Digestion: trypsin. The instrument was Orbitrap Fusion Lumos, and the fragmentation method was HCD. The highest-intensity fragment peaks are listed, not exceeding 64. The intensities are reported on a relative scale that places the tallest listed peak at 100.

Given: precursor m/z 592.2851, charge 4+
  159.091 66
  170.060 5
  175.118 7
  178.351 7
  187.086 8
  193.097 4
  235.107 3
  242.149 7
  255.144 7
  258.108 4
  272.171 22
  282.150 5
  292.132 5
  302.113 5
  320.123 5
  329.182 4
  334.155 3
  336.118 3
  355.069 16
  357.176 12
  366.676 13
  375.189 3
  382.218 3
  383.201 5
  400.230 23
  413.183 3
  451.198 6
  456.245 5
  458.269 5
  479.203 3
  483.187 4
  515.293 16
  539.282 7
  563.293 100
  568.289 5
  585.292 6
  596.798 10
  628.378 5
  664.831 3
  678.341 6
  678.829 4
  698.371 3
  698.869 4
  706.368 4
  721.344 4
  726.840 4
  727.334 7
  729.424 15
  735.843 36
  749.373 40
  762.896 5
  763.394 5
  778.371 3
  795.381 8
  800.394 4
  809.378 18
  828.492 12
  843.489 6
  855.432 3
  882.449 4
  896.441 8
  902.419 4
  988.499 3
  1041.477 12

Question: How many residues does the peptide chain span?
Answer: It has 19 residues.

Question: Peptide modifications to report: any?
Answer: None to report.

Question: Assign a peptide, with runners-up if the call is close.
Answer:
1. WDKPGHGPLFGYDFWYQPR 99%

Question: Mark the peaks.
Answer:
mz,ion
159.091,Imm-W
175.118,y1
255.144,y2-NH3
272.171,y2
282.150,y4++
292.132,int(YQ)
302.113,b2
334.155,int(FW)
336.118,int(GYD)
366.676,y5-NH3++
375.189,y5++
382.218,y3-H2O
383.201,y3-NH3
400.230,y3
413.183,b3-NH3
483.187,int(FGYD)
563.293,y4
568.289,b10++
596.798,b11++
721.344,b6
726.840,b13-H2O++
727.334,b13-NH3++
735.843,b13++
749.373,y5
809.378,b14++
896.441,y6
902.419,b15++
988.499,b9

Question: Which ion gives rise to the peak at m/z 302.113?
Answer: That peak, m/z 302.113, is b2: the first 2 residues (WD), charge 1+.

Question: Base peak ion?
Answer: Ion y4 is the peak at m/z 563.293: the last 4 residues (YQPR), charge 1+.

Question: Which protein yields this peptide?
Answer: Selenium-binding protein 2 (SBP2, Q93WN0), residues 191 to 209 (other genes whose proteins hold it: 2).